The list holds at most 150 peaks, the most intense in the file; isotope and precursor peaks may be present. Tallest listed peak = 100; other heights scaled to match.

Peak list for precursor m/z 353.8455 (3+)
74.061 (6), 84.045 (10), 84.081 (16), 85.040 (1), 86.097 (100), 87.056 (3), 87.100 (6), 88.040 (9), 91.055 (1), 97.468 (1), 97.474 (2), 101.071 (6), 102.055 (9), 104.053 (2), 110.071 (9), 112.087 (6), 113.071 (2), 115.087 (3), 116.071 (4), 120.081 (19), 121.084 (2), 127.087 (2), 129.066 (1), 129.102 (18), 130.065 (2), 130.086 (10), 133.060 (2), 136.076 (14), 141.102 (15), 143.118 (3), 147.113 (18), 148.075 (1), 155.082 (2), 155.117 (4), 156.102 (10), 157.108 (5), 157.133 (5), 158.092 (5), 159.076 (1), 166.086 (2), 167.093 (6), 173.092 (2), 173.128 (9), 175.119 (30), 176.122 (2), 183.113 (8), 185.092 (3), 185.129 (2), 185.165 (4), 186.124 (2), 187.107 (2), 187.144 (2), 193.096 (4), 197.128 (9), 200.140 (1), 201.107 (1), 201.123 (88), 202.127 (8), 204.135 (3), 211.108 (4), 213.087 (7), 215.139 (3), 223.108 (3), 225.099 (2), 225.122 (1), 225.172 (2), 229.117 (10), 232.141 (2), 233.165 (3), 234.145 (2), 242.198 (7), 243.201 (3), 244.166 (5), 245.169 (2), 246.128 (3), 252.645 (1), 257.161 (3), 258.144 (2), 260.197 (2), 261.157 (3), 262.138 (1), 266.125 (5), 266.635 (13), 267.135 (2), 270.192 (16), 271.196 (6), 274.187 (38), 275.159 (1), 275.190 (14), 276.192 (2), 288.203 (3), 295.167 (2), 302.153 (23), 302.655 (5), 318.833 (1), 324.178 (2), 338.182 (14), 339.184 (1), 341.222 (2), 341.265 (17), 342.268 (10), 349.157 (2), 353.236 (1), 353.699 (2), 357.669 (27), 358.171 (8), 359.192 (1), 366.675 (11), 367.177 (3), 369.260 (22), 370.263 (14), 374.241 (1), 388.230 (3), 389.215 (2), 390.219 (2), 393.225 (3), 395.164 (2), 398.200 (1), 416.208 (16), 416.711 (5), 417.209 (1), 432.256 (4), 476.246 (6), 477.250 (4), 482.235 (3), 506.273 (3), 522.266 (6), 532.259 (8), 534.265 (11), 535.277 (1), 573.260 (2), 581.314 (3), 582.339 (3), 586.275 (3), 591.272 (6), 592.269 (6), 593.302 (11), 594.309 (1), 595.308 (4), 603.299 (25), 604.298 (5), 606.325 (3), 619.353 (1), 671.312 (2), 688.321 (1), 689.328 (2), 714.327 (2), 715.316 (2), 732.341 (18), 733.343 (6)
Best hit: DIVEAH[+57.0215]YR
Est. probability: 0.90
Not ruled out: -
Mods: carbamidomethylation on H6 | Formula: C46H70N14O15 | Precursor error: +0.2 ppm | Share of listed intensity explained: 49% | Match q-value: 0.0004 | Precursor neutral mass: 1058.515 Da
Assigned peaks:
175.119	y_1 +R
338.182	y_2 +Y
532.259	y_3 +H[+57.0215]
266.635	y_3^2
603.299	y_4 +A
302.153	y_4^2
732.341	y_5 +E
366.675	y_5^2
416.208	y_6^2 +V
229.117	b_2 +DI
157.108	y_1-H2O
158.092	y_1-NH3
586.275	y_4-NH3
714.327	y_5-H2O
715.316	y_5-NH3
357.669	y_5-H2O^2
211.108	b_2-H2O
88.040	a_1
201.123	a_2
266.125	internal AH[+57.0215]
395.164	internal EAH[+57.0215]
84.045	Imm-E-H2O
86.097	Imm-L/I
102.055	Imm-E
110.071	Imm-H
112.087	Imm-R-NH3
136.076	Imm-Y
87.100	Imm-L/I M+1
176.122	y_1 M+1
202.127	a_2 M+1
267.135	y_3^2 M+1
302.655	y_4^2 M+1
339.184	y_2 M+1
358.171	y_5-H2O^2 M+1
367.177	y_5^2 M+1
416.711	y_6^2 M+1
417.209	y_6^2 M+2
604.298	y_4 M+1
733.343	y_5 M+1

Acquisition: Sample source (organism): Mus musculus. Recorded for this sample: genotype: wild type. Enzymatic digestion was performed using trypsin. Data were collected with HCD fragmentation on Q Exactive Plus.